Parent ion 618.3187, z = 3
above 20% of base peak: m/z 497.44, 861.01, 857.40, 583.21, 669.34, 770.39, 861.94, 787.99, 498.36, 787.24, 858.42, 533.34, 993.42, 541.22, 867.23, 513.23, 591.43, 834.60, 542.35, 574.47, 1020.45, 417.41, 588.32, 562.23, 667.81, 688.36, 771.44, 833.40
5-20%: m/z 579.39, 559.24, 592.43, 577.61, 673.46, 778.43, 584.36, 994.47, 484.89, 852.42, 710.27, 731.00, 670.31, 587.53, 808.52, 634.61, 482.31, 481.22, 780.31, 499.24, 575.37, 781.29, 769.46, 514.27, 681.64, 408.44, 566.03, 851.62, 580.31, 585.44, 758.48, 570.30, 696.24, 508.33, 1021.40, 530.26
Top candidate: K(+4.03)FLDTSHYSTAGSSSVR(+6.02)
Assignment confidence: very strong, 99%
Could also be: -
Modifications: a SILAC label on K1 and a heavy SILAC label on R17; Formula: C73[13C]6H119[2H]4N23O28; Calculated monoisotopic mass: 1851.9360 Da; Error: -0.9 ppm; Protein: Exocyst complex component 4 (EXOC4, Q96A65); Organism: Homo sapiens; Order not fixed by the main ion series: F2-L3, T5-S6, A11-G12, S13-R17
Peak identities: {"417.41": "b7^2", "508.33": "b4", "541.22": "y5", "579.39": "y11^2", "669.34": "y7", "670.31": "y7 iso1", "673.46": "y13^2", "731.00": "y14^2", "770.39": "y8", "771.44": "y8 iso1", "787.24": "y15^2 or b15^2", "833.40": "b7", "857.40": "y9", "858.42": "y9 iso1", "861.01": "y16^2", "1020.45": "y10", "1021.40": "y10 iso1"}

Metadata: Biological source: Homo sapiens. Sample details: strain: RPE-1; material: cell lysate; extract: GFP nanotrap immunoprecipitation; silac channels: GFP (light), GFP-SNX3 (medium), GFP-SNX12 (heavy). Cleavage enzyme: trypsin. Instrument used: LTQ Orbitrap Velos. Fragmentation used: CID. Low-resolution MS/MS; allow 0.5 m/z on fragment masses.